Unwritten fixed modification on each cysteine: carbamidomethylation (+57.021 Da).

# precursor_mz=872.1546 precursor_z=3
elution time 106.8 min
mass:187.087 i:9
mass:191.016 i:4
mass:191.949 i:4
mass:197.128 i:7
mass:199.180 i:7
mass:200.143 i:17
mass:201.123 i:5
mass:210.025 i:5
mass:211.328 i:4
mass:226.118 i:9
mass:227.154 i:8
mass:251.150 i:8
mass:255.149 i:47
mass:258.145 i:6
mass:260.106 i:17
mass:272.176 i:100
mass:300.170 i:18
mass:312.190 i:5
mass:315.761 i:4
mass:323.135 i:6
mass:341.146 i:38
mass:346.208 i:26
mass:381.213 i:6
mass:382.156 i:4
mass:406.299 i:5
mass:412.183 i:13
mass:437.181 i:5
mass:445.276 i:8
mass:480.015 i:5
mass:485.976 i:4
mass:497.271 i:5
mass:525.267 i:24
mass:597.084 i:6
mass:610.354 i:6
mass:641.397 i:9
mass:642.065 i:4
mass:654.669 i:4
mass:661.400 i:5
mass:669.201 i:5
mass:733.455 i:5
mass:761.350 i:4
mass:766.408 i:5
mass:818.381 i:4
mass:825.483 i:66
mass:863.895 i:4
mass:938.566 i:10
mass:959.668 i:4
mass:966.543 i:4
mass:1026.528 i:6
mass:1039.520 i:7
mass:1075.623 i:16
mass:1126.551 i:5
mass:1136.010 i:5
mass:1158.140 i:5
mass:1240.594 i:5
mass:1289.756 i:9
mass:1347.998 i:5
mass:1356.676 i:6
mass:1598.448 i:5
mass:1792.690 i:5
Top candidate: WLPAGDALLQM(+15.99)ITIHLPSPVVAQK
Probability correct: 90%
PTMs: oxidation on M11; Chemical formula: C121H196N30O32S; Monoisotopic mass: 2613.4353 Da; Precursor error: +2.6 ppm; Share of listed intensity explained: 57%; Bonds covered: 8 of 23; Precursor neutral mass: 2613.442 Da; Order taken from the database: W1-L2, P3-I12, T13-I14, P17-S18, P19-V20, A22-K24
Peak labels: 272.18 is a2 | 825.48 is y8 | 341.15 is int PAGD | 346.21 is y3 | 525.27 is int PAGDAL | 300.17 is b2 | 1075.62 is y10 | 412.18 is int PAGDA | 938.57 is y9 | 1289.76 is y12 | 641.40 is y6 | 226.12 is int PAG | 251.15 is int IH | 445.28 is y4 | 197.13 is int PV | 258.15 is y2-NH3 | 381.21 is int PSPV | 1158.14 is y22^2

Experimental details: Proteins were subjected to digestion with trypsin. Source instrument: Q Exactive.